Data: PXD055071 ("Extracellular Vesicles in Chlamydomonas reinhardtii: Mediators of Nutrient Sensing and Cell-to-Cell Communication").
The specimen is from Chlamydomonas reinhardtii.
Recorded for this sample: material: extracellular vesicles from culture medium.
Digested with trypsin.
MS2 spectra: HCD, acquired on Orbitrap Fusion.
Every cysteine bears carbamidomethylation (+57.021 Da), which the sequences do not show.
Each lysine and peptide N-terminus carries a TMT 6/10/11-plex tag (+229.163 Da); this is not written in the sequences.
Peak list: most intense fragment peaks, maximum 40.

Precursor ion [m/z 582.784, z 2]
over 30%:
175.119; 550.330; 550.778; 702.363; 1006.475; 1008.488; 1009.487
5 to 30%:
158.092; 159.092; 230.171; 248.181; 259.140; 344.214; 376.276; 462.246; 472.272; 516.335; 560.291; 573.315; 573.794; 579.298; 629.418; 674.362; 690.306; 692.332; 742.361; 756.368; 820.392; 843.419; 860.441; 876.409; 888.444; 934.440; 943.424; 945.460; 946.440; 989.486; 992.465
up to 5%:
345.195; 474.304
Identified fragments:
158.09	y1-NH3
175.12	y1
230.17	tag ion
345.20	b1
579.30	b3
742.36	b4
756.37	y6-CH4SO
Sequence: DAYYTM[+15.9949]R
Reliability: very likely
Modifications: oxidation on M6; Monoisotopic mass: 1163.5484 Da; Intensity explained: 13%; Measured neutral mass: 1163.553 Da; Residues the ladder does not order: A2-Y3, T5-M6